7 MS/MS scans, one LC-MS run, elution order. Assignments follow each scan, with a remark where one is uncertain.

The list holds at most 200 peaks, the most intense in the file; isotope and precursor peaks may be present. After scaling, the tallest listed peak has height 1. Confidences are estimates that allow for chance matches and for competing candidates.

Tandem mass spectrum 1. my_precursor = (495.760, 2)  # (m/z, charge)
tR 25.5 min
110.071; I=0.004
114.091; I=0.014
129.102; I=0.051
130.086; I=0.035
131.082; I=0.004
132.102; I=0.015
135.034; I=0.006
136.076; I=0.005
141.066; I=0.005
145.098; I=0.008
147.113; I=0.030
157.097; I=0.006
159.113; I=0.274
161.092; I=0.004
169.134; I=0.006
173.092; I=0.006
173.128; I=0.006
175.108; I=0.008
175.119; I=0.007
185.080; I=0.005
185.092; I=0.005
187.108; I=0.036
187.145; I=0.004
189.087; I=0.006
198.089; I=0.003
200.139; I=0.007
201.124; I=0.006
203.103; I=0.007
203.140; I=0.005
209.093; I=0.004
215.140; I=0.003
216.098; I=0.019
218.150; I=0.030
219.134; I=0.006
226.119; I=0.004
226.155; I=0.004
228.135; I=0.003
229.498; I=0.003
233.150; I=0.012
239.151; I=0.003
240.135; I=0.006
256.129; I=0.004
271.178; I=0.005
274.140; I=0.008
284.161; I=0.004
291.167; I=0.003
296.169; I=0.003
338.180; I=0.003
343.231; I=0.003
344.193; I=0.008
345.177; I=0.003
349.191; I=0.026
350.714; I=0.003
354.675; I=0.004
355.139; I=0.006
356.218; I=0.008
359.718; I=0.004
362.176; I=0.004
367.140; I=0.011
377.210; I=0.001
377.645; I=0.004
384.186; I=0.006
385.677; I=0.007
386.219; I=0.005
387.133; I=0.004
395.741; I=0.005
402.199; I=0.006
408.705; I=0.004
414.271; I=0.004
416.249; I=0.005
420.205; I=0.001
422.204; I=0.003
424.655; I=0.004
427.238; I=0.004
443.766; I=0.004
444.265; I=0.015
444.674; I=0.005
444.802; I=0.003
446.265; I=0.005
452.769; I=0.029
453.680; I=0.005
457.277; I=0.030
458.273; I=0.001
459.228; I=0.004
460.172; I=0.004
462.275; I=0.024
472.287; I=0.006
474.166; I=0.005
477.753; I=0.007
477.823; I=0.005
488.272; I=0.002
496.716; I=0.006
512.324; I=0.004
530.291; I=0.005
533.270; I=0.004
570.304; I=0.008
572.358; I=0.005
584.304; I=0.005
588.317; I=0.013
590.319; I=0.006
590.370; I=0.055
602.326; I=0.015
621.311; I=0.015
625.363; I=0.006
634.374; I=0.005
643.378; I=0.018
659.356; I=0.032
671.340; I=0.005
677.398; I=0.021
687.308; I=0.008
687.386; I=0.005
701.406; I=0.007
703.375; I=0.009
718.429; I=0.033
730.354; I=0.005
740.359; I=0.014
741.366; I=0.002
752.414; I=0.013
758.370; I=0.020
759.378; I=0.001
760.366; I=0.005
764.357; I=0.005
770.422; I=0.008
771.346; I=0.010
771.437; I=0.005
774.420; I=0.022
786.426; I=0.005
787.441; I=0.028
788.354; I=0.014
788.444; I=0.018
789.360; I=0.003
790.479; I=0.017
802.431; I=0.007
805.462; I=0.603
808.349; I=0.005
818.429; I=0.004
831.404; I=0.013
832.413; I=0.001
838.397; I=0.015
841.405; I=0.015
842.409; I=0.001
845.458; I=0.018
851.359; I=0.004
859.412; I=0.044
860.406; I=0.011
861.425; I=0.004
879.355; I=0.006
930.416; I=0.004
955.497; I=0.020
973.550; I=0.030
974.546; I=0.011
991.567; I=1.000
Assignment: unknown
Several fragments fit a peptide of similar m/z: SVSQKLMAK, charge 2, m/z 496.28; its peaks: y1 147.113, b2 187.108, y2 218.150, b3 274.140, y3 349.191, b4 402.199, y4 462.275, b5 530.291, y5 590.370, b6 643.378, y6 718.429, b7 774.420, y7 805.462, b8 845.458

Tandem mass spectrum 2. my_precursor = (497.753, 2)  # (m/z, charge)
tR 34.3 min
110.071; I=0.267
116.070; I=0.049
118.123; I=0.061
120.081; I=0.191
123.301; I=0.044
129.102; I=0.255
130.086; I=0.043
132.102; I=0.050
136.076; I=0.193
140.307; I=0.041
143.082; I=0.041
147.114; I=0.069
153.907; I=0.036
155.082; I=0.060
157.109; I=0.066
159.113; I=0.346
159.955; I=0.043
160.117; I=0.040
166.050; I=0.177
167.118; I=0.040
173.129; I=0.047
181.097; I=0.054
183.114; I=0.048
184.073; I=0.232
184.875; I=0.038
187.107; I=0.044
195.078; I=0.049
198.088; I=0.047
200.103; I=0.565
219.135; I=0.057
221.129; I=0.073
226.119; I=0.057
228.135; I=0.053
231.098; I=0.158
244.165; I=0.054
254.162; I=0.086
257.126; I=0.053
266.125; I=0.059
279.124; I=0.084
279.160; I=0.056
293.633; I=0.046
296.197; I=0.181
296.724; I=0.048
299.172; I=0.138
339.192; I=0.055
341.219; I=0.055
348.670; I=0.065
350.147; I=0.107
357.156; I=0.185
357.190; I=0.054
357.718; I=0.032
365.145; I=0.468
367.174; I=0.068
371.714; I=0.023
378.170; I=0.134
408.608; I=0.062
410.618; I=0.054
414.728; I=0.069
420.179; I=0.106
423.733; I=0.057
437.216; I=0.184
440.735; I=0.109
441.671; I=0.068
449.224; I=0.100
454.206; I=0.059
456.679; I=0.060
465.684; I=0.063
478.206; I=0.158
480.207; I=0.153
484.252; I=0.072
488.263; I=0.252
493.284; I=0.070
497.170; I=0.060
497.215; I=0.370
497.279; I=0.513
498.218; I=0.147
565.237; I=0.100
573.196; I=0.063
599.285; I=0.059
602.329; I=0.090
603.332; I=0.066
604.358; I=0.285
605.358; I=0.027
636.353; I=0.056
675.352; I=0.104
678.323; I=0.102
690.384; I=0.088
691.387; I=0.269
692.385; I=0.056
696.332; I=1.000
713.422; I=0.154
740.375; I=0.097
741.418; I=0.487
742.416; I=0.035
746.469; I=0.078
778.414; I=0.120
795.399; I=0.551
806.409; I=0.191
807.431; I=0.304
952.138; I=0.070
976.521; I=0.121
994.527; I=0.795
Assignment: AQVPDHQSI (0.95)
Formula: C42H67N13O15 | Monoisotopic mass: 993.4880 Da | Backbone bonds with an ion: 6 of 8
Peak identities:
m/z 132.102: y1
m/z 219.135: y2
m/z 484.252: y4
m/z 599.285: y5
m/z 696.332: y6
m/z 348.670: y6 2+
m/z 795.399: y7
m/z 200.103: b2
m/z 299.172: b3
m/z 678.323: y6-H2O
m/z 350.147: PDH internal
m/z 478.206: PDHQ internal
m/z 565.237: PDHQS internal
m/z 110.071: imm H

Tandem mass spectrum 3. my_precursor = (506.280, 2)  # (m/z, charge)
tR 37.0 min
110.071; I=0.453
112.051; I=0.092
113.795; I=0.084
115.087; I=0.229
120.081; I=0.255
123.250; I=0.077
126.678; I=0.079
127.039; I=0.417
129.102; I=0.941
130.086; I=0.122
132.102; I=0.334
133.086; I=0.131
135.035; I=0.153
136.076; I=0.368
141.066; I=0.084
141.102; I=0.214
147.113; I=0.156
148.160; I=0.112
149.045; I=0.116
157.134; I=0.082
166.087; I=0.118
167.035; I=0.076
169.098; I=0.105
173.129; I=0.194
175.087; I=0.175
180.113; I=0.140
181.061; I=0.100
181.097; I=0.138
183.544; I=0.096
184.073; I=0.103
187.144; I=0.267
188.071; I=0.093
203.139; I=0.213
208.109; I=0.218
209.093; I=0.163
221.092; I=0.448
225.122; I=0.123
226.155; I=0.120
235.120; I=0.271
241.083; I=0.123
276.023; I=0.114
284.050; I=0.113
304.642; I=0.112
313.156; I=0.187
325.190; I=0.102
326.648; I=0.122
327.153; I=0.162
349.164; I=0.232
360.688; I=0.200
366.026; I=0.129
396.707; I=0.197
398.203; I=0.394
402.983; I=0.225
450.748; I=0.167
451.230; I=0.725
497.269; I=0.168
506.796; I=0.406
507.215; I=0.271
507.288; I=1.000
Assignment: not identified

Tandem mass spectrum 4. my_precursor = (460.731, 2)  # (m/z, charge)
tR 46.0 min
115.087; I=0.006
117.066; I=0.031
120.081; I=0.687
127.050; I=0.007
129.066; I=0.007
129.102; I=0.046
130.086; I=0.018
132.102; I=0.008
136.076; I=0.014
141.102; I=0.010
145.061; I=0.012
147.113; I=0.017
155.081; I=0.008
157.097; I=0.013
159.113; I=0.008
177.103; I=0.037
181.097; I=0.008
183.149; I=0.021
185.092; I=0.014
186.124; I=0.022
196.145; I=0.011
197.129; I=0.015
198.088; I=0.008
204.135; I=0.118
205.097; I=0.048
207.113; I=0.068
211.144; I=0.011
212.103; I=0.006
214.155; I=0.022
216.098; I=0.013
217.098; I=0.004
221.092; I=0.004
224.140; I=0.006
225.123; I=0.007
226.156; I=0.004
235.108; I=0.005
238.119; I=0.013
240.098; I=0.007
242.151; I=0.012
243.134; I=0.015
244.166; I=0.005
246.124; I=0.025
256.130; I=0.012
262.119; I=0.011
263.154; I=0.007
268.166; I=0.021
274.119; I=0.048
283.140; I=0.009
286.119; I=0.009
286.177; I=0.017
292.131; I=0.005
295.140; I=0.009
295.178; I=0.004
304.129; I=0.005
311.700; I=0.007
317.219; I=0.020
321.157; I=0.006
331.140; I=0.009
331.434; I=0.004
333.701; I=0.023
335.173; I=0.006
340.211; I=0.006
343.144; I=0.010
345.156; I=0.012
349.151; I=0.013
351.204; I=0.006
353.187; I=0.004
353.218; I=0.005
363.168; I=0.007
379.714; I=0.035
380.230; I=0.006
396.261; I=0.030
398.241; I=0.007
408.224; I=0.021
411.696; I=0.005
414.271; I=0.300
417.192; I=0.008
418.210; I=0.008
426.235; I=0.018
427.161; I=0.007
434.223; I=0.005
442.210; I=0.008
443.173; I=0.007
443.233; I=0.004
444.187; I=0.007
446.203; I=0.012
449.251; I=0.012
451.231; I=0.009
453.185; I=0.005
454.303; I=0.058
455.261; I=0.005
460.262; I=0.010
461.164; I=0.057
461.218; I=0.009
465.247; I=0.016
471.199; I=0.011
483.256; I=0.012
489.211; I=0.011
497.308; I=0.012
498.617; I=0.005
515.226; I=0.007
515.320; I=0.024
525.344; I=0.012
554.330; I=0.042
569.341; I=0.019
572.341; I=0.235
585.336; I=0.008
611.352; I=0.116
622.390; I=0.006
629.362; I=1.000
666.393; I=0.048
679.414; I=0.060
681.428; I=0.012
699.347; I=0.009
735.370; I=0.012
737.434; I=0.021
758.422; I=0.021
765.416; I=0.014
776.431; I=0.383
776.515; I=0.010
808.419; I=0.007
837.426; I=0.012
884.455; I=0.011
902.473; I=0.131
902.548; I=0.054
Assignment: unknown

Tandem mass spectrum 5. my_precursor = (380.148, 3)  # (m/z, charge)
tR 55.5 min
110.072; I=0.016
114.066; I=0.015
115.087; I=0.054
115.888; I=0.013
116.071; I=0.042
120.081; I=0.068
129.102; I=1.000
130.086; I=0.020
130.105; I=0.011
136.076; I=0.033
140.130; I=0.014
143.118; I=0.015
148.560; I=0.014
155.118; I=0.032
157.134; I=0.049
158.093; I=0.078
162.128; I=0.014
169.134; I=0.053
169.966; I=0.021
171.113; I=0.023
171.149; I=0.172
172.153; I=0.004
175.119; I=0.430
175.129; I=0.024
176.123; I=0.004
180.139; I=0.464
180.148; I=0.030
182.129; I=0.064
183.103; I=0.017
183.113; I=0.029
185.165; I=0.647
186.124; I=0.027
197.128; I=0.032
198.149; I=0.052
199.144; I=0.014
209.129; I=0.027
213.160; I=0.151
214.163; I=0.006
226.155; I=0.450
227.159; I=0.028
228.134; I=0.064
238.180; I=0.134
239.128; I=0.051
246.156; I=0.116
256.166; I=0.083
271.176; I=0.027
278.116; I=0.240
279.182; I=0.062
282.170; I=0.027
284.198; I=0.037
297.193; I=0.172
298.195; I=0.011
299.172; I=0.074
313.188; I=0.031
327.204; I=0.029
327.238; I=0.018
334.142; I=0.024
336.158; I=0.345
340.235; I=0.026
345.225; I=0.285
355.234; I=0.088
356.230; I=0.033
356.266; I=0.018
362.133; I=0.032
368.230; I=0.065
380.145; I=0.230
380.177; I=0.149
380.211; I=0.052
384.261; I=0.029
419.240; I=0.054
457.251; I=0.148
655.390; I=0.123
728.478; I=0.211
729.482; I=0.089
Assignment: no confident match

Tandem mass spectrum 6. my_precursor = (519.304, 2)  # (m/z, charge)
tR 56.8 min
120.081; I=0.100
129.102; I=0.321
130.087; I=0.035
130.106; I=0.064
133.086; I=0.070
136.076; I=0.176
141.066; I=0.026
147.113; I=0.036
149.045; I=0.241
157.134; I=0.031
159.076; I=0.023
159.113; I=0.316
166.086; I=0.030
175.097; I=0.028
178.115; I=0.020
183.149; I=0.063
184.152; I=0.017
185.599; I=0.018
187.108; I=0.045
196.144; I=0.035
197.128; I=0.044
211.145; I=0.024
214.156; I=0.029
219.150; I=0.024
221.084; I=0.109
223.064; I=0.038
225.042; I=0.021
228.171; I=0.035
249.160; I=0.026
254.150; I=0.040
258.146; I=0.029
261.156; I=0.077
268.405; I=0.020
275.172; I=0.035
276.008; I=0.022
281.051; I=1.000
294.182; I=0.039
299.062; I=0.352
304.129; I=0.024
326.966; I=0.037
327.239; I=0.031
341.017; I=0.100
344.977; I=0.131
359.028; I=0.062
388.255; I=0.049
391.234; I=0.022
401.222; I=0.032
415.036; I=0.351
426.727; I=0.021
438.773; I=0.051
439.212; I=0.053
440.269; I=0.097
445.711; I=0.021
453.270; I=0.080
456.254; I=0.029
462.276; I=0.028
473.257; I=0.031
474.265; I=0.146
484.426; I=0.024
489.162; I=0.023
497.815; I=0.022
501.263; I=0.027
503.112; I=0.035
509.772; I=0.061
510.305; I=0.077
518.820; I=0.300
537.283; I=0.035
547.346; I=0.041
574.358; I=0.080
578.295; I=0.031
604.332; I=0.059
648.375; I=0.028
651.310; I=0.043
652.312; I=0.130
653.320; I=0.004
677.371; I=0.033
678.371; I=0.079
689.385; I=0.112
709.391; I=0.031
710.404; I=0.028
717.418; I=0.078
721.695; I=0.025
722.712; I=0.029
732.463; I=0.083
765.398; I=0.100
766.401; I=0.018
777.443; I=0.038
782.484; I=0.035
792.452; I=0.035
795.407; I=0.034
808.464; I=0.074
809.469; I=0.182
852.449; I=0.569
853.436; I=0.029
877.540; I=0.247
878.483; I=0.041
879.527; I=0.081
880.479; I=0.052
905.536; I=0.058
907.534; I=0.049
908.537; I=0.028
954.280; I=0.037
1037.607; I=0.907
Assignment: KTFSVSLQK (0.45); or SAFGKILSSK (0.10); or something unlisted (0.45)
Peak identities for the leading candidate:
m/z 147.113: y1
m/z 275.172: y2
m/z 388.255: y3
m/z 574.358: y5
m/z 808.464: y7
m/z 129.102: y1-H2O
m/z 130.087: y1-NH3
m/z 258.146: y2-NH3
m/z 510.305: prec-H2O 2+
m/z 1037.607: prec
m/z 120.081: imm F
m/z 130.106: y1-H2O isotope

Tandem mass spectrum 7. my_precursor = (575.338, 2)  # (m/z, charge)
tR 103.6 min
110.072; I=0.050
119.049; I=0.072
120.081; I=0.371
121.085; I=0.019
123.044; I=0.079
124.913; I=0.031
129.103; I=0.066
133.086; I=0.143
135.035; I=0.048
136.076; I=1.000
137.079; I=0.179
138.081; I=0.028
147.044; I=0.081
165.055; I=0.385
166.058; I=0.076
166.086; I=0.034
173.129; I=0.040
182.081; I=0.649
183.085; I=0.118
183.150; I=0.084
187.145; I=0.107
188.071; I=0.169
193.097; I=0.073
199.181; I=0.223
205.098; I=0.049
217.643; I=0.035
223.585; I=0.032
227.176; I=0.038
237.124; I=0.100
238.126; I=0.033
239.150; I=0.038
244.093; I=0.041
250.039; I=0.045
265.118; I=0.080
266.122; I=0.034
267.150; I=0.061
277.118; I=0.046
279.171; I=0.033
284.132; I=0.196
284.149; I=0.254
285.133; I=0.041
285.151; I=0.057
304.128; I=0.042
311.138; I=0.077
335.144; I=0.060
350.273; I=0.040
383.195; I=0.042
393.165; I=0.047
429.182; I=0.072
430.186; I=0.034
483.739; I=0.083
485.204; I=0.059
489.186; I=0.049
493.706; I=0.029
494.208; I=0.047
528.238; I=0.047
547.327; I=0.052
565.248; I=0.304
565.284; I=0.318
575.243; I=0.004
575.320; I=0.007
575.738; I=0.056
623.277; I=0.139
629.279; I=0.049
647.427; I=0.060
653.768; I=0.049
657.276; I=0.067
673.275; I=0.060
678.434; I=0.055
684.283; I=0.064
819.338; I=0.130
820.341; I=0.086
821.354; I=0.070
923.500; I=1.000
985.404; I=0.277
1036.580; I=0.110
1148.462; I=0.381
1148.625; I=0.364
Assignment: unidentified

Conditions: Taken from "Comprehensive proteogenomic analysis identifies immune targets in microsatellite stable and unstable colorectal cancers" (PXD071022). Biological source: Homo sapiens. Experimental condition: material: primary tumor tissue (colon); clinical group: gastrointestinal stromal tumor; extract: HLA class I peptides (W6/32 immunoprecipitation). The peptides went into the measurement without being digested by a protease. Instrument | Orbitrap Ascend.